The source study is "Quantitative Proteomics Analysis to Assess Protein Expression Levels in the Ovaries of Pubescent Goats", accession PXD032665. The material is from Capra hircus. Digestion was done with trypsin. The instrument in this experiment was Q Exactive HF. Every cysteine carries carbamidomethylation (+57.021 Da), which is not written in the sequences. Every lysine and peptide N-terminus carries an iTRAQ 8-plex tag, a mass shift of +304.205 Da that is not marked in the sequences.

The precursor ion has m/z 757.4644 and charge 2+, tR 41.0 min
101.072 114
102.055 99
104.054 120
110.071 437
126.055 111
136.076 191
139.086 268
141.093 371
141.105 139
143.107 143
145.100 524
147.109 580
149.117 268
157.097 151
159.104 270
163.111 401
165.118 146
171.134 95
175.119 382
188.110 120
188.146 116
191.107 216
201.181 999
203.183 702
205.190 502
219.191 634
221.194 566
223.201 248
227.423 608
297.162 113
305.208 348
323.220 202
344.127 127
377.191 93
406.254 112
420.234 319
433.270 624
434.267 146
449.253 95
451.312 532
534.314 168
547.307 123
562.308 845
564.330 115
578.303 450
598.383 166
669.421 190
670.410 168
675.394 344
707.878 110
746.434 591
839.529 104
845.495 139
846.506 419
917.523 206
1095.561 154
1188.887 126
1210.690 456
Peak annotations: 562.308 is b(2) | 433.270 is b(1) | 746.434 is b(4) | 451.312 is y(1) | 305.208 is intact tag | 675.394 is b(3) | 669.421 is y(3) | 534.314 is a(2) | 598.383 is y(2) | 845.495 is b(5) | 101.072 is Imm-Q | 839.529 is y(5) | 102.055 is Imm-E
Rank 1: QEIAVAFK, probability 99%
Modifications: only the fixed ones
Elemental formula: C56[13C]14H116N16[15N]2O18
Calculated monoisotopic mass: 1512.9125 Da
Precursor error: +1.1 ppm
Neutral mass: 1512.914 Da